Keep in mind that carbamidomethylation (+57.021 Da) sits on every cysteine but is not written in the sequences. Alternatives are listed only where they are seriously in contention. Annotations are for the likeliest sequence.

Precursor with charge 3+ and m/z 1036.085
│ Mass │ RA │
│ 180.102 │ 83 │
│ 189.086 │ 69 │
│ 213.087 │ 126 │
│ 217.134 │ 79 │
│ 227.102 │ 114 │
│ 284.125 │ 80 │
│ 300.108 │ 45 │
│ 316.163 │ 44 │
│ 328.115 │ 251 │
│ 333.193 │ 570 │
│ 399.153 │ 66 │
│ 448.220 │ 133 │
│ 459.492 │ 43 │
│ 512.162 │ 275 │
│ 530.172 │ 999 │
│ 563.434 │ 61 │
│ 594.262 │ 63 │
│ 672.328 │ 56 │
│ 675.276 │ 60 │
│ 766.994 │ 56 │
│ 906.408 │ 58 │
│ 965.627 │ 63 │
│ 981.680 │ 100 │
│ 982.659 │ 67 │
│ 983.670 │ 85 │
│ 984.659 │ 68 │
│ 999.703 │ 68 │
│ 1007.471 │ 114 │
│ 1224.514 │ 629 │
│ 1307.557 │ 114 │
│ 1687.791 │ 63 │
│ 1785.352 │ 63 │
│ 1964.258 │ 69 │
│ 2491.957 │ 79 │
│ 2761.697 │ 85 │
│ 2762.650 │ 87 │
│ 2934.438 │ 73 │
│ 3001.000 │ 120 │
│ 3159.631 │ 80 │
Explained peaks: a2 at 189.086; int. GPE at 284.125; y2-NH3 at 316.163; int. PDD at 328.115; y2 at 333.193; int. DGPE at 399.153; y3 at 448.220; int. PDDSD at 530.172; y7 at 906.408; y8 at 1007.471; y10 at 1224.514; y11-CH4SO at 1307.557
First choice: SEPDDSDPFSFDGPEIM(ox)GCTGCQIDWK (prob. 60%); another sequence or form (prob. 40%)

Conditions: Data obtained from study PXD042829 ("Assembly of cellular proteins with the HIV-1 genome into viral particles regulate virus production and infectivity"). Species: Homo sapiens. The sample: strain: SupT1; material: Flag immunoprecipitate from cell lysate. The proteins had been digested by trypsin. The instrument used was Q Exactive. Multiply charged fragments may be listed at their singly charged m/z, since the data were charge-deconvoluted.